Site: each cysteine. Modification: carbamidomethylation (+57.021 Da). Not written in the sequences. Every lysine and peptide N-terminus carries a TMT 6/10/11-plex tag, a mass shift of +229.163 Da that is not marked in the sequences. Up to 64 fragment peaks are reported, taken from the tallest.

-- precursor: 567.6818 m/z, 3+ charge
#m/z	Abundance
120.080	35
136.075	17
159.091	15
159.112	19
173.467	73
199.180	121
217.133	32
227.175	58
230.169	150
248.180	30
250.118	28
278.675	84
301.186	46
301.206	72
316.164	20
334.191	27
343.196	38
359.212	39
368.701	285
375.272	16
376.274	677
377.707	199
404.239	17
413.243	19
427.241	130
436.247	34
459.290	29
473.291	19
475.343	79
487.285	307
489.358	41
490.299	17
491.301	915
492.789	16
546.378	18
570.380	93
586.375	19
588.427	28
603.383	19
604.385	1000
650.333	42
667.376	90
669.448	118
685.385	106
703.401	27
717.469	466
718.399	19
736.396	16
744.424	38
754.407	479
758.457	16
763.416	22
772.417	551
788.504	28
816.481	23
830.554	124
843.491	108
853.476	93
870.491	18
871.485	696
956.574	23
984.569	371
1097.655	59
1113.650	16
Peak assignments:
m/z 159.091: imm W
m/z 199.180: internal-LL-CO
m/z 227.175: internal-LL
m/z 230.169: tag ion
m/z 301.206: b1
m/z 376.274: y1
m/z 459.290: a2
m/z 473.291: y2-H2O
m/z 487.285: b2
m/z 491.301: y2
m/z 586.375: y3-H2O
m/z 604.385: y3
m/z 667.376: b4-H2O
m/z 685.385: b4
m/z 717.469: y4
m/z 744.424: a5
m/z 754.407: b5-H2O
m/z 772.417: b5
m/z 830.554: y5
m/z 843.491: a6
m/z 853.476: b6-H2O
m/z 871.485: b6
m/z 956.574: a7
m/z 984.569: b7
m/z 1097.655: b8
Assignment: AWPTSVLLLDK (99%)
Molecular formula: C75[13C]8H135N15[15N]2O20 | Explained intensity: 78% | Backbone bonds with an ion: 9 of 10 | Protein's organism: Chaetomium thermophilum | Measured neutral mass: 1700.024 Da | Stretches of unproven order: P3-T4

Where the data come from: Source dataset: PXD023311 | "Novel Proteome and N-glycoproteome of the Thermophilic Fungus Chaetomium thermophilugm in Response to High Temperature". The sample was taken from Thermochaetoides thermophila. Sample details: strain: CGMCC 3.17990; material: mycelium; medium: CCM medium; time: 3 days growth; temperature: 30, 50 and 55 °C mixed in one TMT set; fraction: 4. Proteolytic enzyme: trypsin. MS instrument: Q Exactive Plus | fragmentation: HCD.